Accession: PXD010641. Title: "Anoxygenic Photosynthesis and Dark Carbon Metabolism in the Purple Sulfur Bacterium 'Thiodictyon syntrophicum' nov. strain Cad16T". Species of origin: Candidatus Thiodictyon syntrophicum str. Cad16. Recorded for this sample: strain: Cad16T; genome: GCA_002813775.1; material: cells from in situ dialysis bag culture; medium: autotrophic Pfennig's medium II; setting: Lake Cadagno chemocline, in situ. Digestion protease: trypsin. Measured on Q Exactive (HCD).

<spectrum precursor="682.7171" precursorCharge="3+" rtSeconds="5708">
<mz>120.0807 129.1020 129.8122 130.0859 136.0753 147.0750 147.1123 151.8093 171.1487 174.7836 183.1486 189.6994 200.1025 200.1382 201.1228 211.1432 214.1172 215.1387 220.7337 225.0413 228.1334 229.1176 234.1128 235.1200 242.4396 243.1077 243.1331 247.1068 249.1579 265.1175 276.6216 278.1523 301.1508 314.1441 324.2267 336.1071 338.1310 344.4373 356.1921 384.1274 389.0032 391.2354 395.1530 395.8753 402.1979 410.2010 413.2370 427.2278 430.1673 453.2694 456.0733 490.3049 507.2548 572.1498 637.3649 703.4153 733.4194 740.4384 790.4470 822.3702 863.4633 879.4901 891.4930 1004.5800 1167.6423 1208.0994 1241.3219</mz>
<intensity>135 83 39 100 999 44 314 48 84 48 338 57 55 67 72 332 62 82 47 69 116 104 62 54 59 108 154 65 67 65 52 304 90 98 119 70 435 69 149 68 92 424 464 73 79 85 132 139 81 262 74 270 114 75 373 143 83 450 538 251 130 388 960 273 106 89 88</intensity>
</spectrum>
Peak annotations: 129.1020 (y1-H2O), 130.0859 (y1-NH3), 136.0753 (immonium Y), 147.1123 (y1), 183.1486 (internal PI-CO), 200.1025 (internal QA), 200.1382 (a2), 211.1432 (internal PI), 214.1172 (internal NV), 215.1387 (internal LT), 228.1334 (b2), 243.1077 (internal NQ), 243.1331 (internal IE), 278.1523 (y2), 301.1508 (internal SNV), 314.1441 (internal NQA), 324.2267 (internal PII), 356.1921 (b3), 391.2354 (y3), 402.1979 (internal TSNV), 410.2010 (b4-NH3), 427.2278 (b4), 453.2694 (internal PIIE), 490.3049 (y4), 507.2548 (b5-NH3), 637.3649 (b6), 703.4153 (y6), 733.4194 (b7-NH3), 790.4470 (y7), 879.4901 (b8), 891.4930 (y8), 1004.5800 (y9), 1167.6423 (y10)
Ranked matches:
* LNQAPIIEYLTSNVVLMK - confident
Formula: C93H156N22O27S
Precursor error: +3.1 ppm
Intensity explained: 67%
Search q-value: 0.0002
Protein match: Aconitate hydratase B (THSYN_10410, A0A2K8U8E1)
Taxon: Candidatus Thiodictyon
Measured neutral mass: 2045.129 Da
Order taken from the database: L1-N2, P5-I6, I7-E8, N13-V14